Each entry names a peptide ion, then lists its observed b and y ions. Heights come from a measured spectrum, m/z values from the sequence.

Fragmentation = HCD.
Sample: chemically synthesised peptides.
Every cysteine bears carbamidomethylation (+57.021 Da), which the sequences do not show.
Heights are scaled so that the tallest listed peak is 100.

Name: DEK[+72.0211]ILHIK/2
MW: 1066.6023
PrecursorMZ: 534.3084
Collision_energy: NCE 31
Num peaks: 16
147.113 100 y1
245.077 38 b2
260.197 68 y2
397.256 55 y3
404.714 9 b6^2+
412.274 57 y6^2+
445.193 98 b3
476.795 13 y7^2+
510.340 87 y4
558.277 22 b4
623.424 81 y5
671.361 9 b5
808.420 24 b6
823.540 78 y6
921.504 7 b7
952.583 1 y7

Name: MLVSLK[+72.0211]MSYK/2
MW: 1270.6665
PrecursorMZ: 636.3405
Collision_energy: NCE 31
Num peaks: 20
147.113 16 y1
245.132 100 b2
310.176 7 y2
344.200 9 b3
364.686 1 y5^2+
397.208 24 y3
421.228 4 y6^2+
431.232 3 b4
438.240 1 b7^2+
464.744 1 y7^2+
514.278 5 y8^2+
528.249 22 y4
563.288 3 b9^2+
728.365 27 y5
744.432 1 b6
841.449 16 y6
928.481 78 y7
962.505 1 b8
1027.549 60 y8
1140.633 10 y9

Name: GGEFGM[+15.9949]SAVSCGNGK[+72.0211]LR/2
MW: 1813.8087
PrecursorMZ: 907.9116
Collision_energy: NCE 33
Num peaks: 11
115.050 9 b2
175.119 42 y1
244.093 29 b3
288.203 9 y2
391.161 5 b4
448.183 8 b5
488.319 5 y3
545.341 100 y4
595.218 5 b6
753.287 6 b8
852.356 4 b9

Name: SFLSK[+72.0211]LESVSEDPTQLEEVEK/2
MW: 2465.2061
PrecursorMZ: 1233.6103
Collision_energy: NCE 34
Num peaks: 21
147.113 11 y1
235.108 35 b2
276.155 13 y2
348.192 24 b3
375.224 12 y3
435.224 10 b4
504.266 15 y4
633.309 21 y5
635.340 14 b5
746.393 26 y6
748.424 10 b6
874.452 8 y7
877.467 4 b7
1072.552 100 y9
1187.579 24 y10
1316.622 10 y11
1403.654 57 y12
1502.722 12 y13
1589.754 22 y14
1718.797 17 y15
1831.881 9 y16

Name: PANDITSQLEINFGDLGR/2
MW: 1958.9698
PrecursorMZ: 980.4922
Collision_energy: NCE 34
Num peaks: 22
169.097 23 b2
175.119 15 y1
232.140 7 y2
283.140 25 b3
345.224 53 y3
398.167 100 b4
460.251 3 y4
511.251 11 b5
517.273 11 y5
612.299 3 b6
664.341 9 y6
778.384 21 y7
827.389 2 b8
891.468 22 y8
1020.511 27 y9
1133.595 27 y10
1261.654 11 y11
1348.686 36 y12
1449.733 56 y13
1562.817 11 y14
1677.844 4 y15
1791.887 3 y16

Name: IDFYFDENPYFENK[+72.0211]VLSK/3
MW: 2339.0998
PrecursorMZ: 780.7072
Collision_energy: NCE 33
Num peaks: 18
147.113 23 y1
229.118 42 b2
234.145 40 y2
347.229 31 y3
376.187 35 b3
446.297 27 y4
539.250 11 b4
646.413 15 y5
648.845 17 y10^2+
760.456 26 y6
801.345 8 b6
889.499 50 y7
930.388 7 b7
1036.567 100 y8
1044.431 19 b8
1141.484 5 b9
1199.631 19 y9
1296.683 39 y10